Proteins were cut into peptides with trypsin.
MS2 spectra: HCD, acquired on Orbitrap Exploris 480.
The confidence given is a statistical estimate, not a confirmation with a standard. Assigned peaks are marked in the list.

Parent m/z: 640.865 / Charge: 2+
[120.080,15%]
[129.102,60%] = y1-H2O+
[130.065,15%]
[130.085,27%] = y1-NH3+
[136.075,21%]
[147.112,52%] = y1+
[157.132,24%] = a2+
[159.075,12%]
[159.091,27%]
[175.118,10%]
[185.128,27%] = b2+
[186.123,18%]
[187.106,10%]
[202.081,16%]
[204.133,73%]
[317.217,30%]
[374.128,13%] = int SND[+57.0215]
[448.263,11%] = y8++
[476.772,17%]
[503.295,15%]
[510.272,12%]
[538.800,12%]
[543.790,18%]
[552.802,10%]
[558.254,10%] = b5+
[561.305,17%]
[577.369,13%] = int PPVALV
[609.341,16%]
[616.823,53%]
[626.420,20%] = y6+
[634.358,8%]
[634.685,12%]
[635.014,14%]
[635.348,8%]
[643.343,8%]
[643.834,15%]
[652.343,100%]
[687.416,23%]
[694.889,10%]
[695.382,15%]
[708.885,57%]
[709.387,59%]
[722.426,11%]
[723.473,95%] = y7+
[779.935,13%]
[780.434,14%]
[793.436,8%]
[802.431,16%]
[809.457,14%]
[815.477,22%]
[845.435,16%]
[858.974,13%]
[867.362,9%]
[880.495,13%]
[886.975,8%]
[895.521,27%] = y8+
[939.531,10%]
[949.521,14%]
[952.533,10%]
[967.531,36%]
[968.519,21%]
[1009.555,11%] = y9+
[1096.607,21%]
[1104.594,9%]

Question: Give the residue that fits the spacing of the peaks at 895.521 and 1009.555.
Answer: That is a gap of 114.034, so it matches asparagine (N) (residue mass 114.043).

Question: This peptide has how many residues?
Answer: Its length is 12 residues.

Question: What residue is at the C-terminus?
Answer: Lysine (K).

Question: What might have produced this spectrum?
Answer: LASND[+57.0215]PPVALVK
Confidence in the match: high

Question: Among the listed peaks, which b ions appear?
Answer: b2 and b5.

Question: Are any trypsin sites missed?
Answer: Count: 0.